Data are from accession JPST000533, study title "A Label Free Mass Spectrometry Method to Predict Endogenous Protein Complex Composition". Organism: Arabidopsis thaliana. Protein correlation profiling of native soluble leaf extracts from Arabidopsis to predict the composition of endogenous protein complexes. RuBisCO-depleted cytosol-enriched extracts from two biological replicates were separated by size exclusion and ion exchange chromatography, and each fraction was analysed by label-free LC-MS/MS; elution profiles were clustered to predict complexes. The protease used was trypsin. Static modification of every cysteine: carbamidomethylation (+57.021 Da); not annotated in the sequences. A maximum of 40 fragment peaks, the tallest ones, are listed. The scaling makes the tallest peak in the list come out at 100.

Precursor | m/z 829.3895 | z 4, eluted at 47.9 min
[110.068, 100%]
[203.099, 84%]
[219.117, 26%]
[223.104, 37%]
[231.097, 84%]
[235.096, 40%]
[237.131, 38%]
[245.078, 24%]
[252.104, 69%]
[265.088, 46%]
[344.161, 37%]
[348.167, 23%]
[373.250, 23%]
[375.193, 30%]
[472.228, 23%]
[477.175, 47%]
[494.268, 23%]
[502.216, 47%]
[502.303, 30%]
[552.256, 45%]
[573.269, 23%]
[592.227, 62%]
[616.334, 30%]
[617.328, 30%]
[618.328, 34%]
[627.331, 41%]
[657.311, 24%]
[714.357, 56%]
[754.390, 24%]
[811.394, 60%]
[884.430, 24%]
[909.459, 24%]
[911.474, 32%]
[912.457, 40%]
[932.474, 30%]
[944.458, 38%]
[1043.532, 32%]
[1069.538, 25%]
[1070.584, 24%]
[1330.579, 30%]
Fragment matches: y3+ +VVR 373.250, y4+ +E 502.303, y5+ +N 616.334, y8+ +TGH 911.474, y10+ +GT 1069.538, b2+ +TE 231.097, b9+ 944.458, b10+ +V 1043.532, y12-NH3++ 657.311, a2+ 203.099, internal PSYED 592.227
Best match: TEVGYSHGIVHNPSYEDVCTGTTGHNEVVR
Estimated confidence: 90%
Could also be: none
Modifications: only the fixed ones
Precursor mass error: +7.0 ppm
Cleavages seen: 8 of 29
Precursor neutral mass: 3313.529 Da
Order not shown by the fragments: T1-E2, V3-I9, H11-T20, G21-T22, T23-H25, V28-R30